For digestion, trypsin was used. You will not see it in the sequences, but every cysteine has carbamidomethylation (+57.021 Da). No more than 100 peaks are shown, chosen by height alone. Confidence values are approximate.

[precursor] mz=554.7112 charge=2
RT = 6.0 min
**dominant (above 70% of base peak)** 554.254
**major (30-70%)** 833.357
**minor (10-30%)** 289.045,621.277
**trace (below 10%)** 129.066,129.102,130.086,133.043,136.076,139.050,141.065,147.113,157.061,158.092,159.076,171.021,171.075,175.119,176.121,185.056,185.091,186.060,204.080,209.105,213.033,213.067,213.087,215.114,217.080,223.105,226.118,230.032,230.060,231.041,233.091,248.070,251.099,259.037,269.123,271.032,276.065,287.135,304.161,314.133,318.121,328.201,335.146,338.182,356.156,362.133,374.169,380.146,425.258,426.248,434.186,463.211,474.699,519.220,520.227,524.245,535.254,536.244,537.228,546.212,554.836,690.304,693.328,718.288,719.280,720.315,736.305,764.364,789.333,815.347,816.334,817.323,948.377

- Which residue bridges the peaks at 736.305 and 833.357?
  The observed gap, 97.052, agrees with the residue mass of proline (P), 97.053.

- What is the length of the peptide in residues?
  9 residues.

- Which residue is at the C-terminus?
  That is arginine (R).

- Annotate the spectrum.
  y1 at 175.119 | y2 at 335.146 | y3 at 463.211 | y4 at 520.227 | y5 at 621.277 | y6 at 736.305 | y7 at 833.357 | y8 at 948.377 | y8++ at 474.699 | b2 at 276.065 | y1-NH3 at 158.092 | y2-NH3 at 318.121 | y6-H2O at 718.288 | y6-NH3 at 719.280 | y7-H2O at 815.347 | y7-NH3 at 816.334 | a1 at 133.043 | a2 at 248.070 | internal TG-H2O at 141.065 | internal TG at 159.076 | internal DP-CO at 185.091 | internal DP at 213.087 | internal DT at 217.080 | internal TGQ-H2O at 269.123 | internal TGQ at 287.135 | internal PDT at 314.133 | y1 isotope at 176.121

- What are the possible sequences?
  CDPDTGQCR
Probability correct: 0.99
Alternatives: none found

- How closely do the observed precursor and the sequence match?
  The calculated value is m/z 554.7109, and the resulting error is +0.5 ppm.

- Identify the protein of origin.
  Laminin subunit alpha-5 (LAMA5, O15230), residues 553 to 561.

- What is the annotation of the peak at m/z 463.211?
  At m/z 463.211 the ion is y3, which denotes the last 3 residues (QCR), charge 1+.

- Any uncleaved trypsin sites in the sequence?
  The peptide contains none.